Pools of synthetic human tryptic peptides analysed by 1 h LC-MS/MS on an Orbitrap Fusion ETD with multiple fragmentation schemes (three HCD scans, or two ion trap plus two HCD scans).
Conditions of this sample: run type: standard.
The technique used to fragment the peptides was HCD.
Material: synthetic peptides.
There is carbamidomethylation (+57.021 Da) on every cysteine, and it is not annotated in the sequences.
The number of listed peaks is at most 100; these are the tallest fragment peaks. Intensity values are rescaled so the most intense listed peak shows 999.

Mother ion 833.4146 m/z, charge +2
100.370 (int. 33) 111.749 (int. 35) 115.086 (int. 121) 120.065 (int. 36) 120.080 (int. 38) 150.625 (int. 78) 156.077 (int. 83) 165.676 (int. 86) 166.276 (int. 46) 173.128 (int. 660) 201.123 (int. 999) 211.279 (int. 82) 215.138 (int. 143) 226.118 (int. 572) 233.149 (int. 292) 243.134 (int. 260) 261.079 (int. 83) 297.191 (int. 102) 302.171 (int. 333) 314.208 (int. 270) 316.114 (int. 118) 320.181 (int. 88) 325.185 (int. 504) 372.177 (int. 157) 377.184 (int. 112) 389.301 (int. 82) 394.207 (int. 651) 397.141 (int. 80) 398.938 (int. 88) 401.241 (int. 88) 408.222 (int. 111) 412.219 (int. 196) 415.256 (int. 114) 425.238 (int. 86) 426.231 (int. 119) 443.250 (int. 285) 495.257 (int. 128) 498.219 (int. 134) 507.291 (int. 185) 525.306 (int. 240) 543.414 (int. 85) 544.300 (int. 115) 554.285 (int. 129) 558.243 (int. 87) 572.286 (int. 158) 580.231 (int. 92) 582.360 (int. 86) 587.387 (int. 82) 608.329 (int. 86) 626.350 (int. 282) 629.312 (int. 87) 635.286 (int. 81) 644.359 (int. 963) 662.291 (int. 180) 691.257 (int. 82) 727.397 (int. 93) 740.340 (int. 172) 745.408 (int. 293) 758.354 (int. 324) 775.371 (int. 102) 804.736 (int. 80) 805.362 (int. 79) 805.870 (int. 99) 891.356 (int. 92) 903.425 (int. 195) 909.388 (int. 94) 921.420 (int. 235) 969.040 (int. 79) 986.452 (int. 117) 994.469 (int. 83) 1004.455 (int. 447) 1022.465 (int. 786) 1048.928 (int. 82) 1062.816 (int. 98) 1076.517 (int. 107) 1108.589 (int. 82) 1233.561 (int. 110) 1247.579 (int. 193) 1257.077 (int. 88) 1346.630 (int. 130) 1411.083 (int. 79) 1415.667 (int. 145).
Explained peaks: 120.065 -> y1 +T | 233.149 -> y2 +L | 320.181 -> y3 +S | 644.359 -> y6 +PQV | 745.408 -> y7 +T | 201.123 -> b2 +SI | 314.208 -> b3 +I | 443.250 -> b4 +E | 572.286 -> b5 +E | 629.312 -> b6 +G | 758.354 -> b7 +E | 921.420 -> b8 +Y | 1022.465 -> b9 +T | 1247.579 -> b11 +PQ | 215.138 -> y2-H2O | 302.171 -> y3-H2O | 401.241 -> y4-H2O | 626.350 -> y6-H2O | 727.397 -> y7-H2O | 1076.517 -> y10-H2O | 425.238 -> b4-H2O | 554.285 -> b5-H2O | 740.340 -> b7-H2O | 1004.455 -> b9-H2O | 1415.667 -> b13-H2O | 173.128 -> a2 | 415.256 -> a4 | 544.300 -> a5 | 994.469 -> a9 | 226.118 -> internal PQ | 243.134 -> internal IE | 316.114 -> internal EEG | 325.185 -> internal PQV | 372.177 -> internal IEE | 412.219 -> internal PQVS | 426.231 -> internal TPQV | 525.306 -> internal PQVSL
Best match: SIIEEGEYTPQVSLT (99%)
Modified residues: none | Chemical formula: C73H116N16O28 | Calculated monoisotopic mass: 1664.8145 Da | Precursor neutral mass: 1664.815 Da